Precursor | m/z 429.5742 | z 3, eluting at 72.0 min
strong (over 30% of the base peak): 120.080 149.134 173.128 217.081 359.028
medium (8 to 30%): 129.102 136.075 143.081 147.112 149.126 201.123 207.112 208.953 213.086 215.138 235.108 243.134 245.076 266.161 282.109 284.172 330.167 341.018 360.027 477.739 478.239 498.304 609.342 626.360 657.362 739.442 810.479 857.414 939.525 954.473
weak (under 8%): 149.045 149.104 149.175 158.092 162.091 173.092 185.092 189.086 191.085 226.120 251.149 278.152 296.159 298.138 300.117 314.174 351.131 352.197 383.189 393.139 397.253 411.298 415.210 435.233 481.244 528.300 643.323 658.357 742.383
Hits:
* FSLEALQTIHK: 0.99
Calculated monoisotopic mass: 1285.7030 Da
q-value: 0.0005
Order taken from the database: F1-S2
Labelled peaks: y1 (147.112) | y2 (284.172) | y3 (397.253) | y4 (498.304) | y5 (626.360) | y6 (739.442) | y7 (810.479) | y8 (939.525) | b2 (235.108) | y1-H2O (129.102) | y2-H2O (266.161) | y5-NH3 (609.342) | a2 (207.112) | SLE internal (330.167) | TIH internal (352.197) | Imm-F (120.080)

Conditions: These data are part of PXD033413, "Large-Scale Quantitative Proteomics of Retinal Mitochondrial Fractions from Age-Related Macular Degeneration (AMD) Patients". The material is from Homo sapiens. Recorded for this sample: material: retinal pigment epithelium, organelle-enriched fraction; clinical group: no AMD (Minnesota Grading System stage 1). The digest was prepared with trypsin. Run on Orbitrap Fusion Lumos.